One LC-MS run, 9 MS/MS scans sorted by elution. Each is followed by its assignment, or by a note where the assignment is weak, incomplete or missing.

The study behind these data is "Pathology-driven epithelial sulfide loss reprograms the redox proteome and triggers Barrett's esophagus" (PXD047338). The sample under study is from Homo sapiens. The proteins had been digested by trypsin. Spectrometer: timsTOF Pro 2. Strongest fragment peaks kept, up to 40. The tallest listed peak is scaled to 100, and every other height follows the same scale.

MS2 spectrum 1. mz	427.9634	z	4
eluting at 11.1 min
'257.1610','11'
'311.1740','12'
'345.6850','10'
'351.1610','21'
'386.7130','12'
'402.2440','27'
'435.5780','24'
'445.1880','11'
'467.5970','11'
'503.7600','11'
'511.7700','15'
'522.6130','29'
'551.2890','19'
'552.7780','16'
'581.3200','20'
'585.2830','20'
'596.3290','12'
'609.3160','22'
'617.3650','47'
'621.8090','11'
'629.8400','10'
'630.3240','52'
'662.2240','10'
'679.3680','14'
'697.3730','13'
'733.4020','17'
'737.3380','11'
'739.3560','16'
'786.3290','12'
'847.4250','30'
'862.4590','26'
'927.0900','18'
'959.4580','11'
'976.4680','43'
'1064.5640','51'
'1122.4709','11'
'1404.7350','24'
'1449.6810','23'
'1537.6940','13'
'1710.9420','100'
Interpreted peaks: 257.1610 is y4-NH3^2+ | 402.2440 is y3 | 552.7780 is y9^2+ | 617.3650 is y5 | 847.4250 is y7 | 959.4580 is y8-NH3 | 976.4680 is y8 | 1449.6810 is y12-NH3
Peptide call: EISM[Oxidation]QKEDDSKNLR
Probability: 0.90
Next best: none
Share of listed intensity explained: 24% | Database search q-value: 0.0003 | Source protein: Desmoplakin (DSP, P15924) | Taxon: Homo sapiens | Observed mass: 1707.824 Da | Stretches of unproven order: E1-Q5, S10-K11, N12-R14

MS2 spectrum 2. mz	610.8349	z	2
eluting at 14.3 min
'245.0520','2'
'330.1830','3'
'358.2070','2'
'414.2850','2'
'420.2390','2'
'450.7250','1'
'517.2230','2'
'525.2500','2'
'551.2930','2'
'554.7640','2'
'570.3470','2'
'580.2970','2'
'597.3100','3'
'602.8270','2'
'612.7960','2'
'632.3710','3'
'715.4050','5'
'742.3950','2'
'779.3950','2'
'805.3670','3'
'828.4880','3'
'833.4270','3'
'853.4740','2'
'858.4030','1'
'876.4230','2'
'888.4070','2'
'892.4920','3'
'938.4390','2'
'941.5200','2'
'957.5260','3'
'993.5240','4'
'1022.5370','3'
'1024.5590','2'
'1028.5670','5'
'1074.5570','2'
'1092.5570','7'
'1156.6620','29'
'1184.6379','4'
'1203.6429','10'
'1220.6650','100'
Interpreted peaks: 450.7250 is b8-H2O^2+ | 632.3710 is y5 | 715.4050 is y6-CH4SO | 779.3950 is y6 | 805.3670 is b7 | 828.4880 is y7-CH4SO | 892.4920 is y7 | 957.5260 is y8-CH4SO | 1028.5670 is y9-CH4SO | 1074.5570 is y9-H2O | 1092.5570 is y9
Peptide call: KAEIM[Oxidation]ESIKR
Probability: 0.90
Next best: none
Share of listed intensity explained: 16% | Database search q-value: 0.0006 | Source protein: Structural maintenance of chromosomes protein 1A (SMC1A, Q14683) | Taxon: Homo sapiens | Observed mass: 1219.655 Da | Stretches of unproven order: A2-E3, E6-S7, I8-R10

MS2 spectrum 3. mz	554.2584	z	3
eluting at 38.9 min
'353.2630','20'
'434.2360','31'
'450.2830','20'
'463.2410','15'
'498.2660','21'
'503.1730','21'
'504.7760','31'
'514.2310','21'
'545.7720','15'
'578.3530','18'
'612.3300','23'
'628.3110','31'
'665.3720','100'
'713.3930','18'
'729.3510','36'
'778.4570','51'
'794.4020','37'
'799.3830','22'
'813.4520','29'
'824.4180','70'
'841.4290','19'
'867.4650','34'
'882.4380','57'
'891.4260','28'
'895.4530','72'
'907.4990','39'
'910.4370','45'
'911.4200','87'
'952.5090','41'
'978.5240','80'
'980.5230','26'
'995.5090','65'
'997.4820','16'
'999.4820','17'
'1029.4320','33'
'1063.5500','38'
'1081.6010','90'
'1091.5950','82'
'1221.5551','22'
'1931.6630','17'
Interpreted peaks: 450.2830 is y3 | 665.3720 is y5 | 778.4570 is y6 | 907.4990 is y7
Peptide call: YEEM[Oxidation]NAEISQFKR
Probability: 0.90
Next best: none
Share of listed intensity explained: 14% | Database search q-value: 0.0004 | Source protein: Guanylate-binding protein 6 (GBP6, Q6ZN66) | Taxon: Homo sapiens | Observed mass: 1659.753 Da | Stretches of unproven order: Y1-A6, S9-Q10, F11-R13

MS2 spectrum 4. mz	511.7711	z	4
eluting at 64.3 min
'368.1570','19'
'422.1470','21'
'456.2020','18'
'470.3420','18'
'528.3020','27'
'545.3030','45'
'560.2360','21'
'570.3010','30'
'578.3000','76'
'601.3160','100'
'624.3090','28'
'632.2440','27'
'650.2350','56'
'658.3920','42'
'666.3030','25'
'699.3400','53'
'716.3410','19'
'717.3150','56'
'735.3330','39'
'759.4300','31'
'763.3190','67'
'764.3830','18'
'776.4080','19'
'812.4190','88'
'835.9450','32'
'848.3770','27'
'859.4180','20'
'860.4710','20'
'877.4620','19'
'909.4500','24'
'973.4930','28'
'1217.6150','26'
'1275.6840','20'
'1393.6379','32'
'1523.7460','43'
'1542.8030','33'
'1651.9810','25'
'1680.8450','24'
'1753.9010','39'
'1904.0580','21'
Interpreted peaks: 601.3160 is y5 | 716.3410 is y6 | 812.4190 is b7-H2O | 835.9450 is y14^2+ | 877.4620 is y15-CH4SO^2+ | 909.4500 is y15^2+ | 973.4930 is y8 | 1753.9010 is y15-CH4SO
Peptide call: IIM[Oxidation]EEVVKLEKDPDLEK
Probability: 0.90
Next best: none
Share of listed intensity explained: 25% | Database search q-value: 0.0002 | Source protein: Envoplakin (EVPL, Q92817) | Taxon: Homo sapiens | Observed mass: 2043.055 Da | Stretches of unproven order: E4-L9, E10-K11, P13-K17

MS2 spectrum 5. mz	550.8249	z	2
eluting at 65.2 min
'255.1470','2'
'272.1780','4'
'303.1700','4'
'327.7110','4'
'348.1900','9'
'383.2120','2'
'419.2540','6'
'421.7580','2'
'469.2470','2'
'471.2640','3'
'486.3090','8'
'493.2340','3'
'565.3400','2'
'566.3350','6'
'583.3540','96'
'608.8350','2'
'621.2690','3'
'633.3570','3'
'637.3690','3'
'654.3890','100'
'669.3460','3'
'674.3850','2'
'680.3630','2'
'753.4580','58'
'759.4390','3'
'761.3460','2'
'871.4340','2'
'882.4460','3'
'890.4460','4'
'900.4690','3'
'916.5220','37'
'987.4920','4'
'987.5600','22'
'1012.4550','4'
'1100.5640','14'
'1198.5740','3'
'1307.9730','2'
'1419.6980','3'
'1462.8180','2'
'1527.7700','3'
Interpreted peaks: 255.1470 is y2-NH3 | 348.1900 is b3 | 565.3400 is y5-H2O | 583.3540 is y5 | 637.3690 is y6-NH3 | 654.3890 is y6 | 753.4580 is y7 | 916.5220 is y8 | 987.5600 is y9
Peptide call: LAYVAPTIPR
Probability: 0.99
Next best: none
Share of listed intensity explained: 75% | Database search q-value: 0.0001 | Source protein: Protein phosphatase 1 regulatory subunit 12A (PPP1R12A, O14974) | Taxon: Homo sapiens | Observed mass: 1099.635 Da | Stretches of unproven order: P6-R10

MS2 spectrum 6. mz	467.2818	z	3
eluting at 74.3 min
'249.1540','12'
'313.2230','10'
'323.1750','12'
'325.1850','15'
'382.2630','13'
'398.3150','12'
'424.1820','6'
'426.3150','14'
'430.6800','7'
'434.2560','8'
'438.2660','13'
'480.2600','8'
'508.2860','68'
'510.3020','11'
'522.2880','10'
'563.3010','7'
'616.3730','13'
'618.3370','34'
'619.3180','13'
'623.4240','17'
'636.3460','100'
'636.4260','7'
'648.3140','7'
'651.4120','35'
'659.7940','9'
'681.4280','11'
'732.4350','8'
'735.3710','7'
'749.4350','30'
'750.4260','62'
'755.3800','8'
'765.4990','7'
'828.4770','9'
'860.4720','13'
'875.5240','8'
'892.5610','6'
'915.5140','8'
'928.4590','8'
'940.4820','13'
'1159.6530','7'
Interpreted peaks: 313.2230 is b3 | 398.3150 is a4 | 426.3150 is b4 | 438.2660 is b8-NH3^2+ | 508.2860 is y4 | 619.3180 is y5-NH3 | 623.4240 is a6 | 636.3460 is y5 | 651.4120 is b6 | 749.4350 is y6 | 860.4720 is y7-NH3 | 875.5240 is b8-NH3 | 892.5610 is b8
Peptide call: IKAIPQLQGYLR
Probability: 0.90
Next best: none
Share of listed intensity explained: 51% | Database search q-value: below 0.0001 | Source protein: Large ribosomal subunit protein eL6 (RPL6, Q02878) | Taxon: Homo sapiens | Observed mass: 1398.824 Da | Stretches of unproven order: I1-A3, P5-Q6, G9-R12

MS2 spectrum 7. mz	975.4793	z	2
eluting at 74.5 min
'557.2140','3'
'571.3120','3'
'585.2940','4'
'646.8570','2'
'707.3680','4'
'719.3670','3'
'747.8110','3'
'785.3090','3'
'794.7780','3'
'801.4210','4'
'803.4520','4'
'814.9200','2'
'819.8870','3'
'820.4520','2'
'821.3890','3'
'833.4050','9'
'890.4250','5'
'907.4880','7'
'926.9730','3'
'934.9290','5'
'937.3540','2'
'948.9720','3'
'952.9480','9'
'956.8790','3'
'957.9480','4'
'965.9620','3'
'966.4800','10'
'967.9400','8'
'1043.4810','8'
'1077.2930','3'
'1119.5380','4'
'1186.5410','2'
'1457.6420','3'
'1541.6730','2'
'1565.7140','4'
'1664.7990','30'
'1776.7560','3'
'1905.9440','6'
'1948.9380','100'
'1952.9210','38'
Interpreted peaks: 585.2940 is y5 | 707.3680 is b7 | 820.4520 is b8 | 890.4250 is y16^2+ | 907.4880 is b9 | 966.4800 is precursor-H2O^2+ | 1043.4810 is y9 | 1664.7990 is y15
Peptide call: GIDPPQVLSPDM[Oxidation]VPPSER
Probability: 0.90
Next best: none
Share of listed intensity explained: 22% | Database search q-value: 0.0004 | Source protein: Epidermal growth factor receptor substrate 15-like 1 (EPS15L1, Q9UBC2) | Taxon: Homo sapiens | Observed mass: 1948.944 Da | Stretches of unproven order: G1-I2, P4-V7, P10-V13, P14-R18

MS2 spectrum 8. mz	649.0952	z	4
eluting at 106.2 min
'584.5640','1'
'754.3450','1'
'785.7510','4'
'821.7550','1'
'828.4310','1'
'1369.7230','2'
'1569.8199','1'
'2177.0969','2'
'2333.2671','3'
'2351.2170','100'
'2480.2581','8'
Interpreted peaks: 2333.2671 is y20-H2O | 2351.2170 is y20 | 2480.2581 is y21
Peptide call: IEPDRAQADEVLQLREELEALR
Probability: 0.60
Next best: another sequence or form (confidence 0.40)
Observed mass: 2592.352 Da

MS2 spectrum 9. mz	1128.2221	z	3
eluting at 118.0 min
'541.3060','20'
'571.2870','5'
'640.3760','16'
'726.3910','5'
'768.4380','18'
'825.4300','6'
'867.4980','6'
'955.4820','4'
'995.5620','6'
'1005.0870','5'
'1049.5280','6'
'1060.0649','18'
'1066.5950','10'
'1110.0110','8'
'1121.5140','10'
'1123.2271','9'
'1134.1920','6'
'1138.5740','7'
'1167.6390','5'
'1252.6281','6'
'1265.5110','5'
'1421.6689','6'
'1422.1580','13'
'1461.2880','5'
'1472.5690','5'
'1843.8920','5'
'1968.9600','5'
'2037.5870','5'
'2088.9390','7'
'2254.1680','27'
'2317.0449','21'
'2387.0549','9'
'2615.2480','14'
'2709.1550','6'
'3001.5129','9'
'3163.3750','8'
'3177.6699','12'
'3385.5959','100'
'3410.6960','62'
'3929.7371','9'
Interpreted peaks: 541.3060 is y5 | 640.3760 is y6 | 768.4380 is y7 | 867.4980 is y8 | 995.5620 is y9 | 1060.0649 is y19^2+ | 1066.5950 is y10 | 1421.6689 is b24^2+ | 2088.9390 is b17 | 2317.0449 is b19 | 2615.2480 is b22
Peptide call: [Acetyl]-M[Oxidation]ENM[Oxidation]AEEELLPLEKEEVEVAQVQVPTPAR
Probability: 0.90
Next best: none
Share of listed intensity explained: 28% | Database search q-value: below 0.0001 | Source protein: tRNA (guanine(27)-N(2))-dimethyltransferase (TRMT1L, Q7Z2T5) | Taxon: Homo sapiens | Observed mass: 3381.644 Da | Stretches of unproven order: M1-L10, P11-V17, E18-V19, P25-R29